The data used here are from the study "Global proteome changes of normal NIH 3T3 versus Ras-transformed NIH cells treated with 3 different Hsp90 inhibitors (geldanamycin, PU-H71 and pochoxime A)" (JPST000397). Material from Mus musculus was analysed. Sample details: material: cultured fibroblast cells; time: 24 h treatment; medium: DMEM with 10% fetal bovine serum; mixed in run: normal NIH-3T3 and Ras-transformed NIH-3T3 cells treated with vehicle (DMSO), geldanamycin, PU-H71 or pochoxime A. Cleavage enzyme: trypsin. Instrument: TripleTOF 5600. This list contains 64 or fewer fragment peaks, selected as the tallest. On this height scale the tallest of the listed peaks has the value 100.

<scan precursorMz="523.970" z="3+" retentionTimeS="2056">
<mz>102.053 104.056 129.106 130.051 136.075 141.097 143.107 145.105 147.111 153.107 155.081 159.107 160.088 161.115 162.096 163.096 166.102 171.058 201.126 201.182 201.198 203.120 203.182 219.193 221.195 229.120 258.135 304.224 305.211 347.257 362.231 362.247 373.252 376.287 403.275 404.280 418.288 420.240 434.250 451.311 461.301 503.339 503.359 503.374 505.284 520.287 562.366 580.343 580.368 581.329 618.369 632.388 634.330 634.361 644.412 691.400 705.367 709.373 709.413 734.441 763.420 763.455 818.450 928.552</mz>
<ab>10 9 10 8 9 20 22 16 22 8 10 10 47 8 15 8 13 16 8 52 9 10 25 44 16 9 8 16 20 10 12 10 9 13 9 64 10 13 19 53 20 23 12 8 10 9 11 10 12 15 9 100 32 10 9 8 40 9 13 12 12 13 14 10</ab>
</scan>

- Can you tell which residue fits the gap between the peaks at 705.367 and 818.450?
  A gap of 113.083 fits leucine or isoleucine (L/I), residue mass 113.084.

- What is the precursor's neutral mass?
  1568.888 Da, which is the difference m/z − 1.00728 multiplied by 3.

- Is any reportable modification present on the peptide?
  Yes. Reportable: an iTRAQ 8-plex tag on the N-terminus and an iTRAQ 8-plex tag on K9.

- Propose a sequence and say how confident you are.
  (itraq8)-EAEAIMGLK(itraq8) [firm, 99%]

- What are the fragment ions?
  [(451.311, "y1 +K(itraq8)"), (434.250, "b1 +(itraq8)-E"), (505.284, "b2 +A"), (634.330, "b3 +E"), (705.367, "b4 +A"), (818.450, "b5 +I"), (102.053, "E immonium"), (305.211, "whole tag")]

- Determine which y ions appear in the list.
  y1.

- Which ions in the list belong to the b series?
  b1, b2, b3, b4 and b5.

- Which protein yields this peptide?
  Ecotropic viral integration site 5 protein (Evi5, P97366), residues 518 to 526.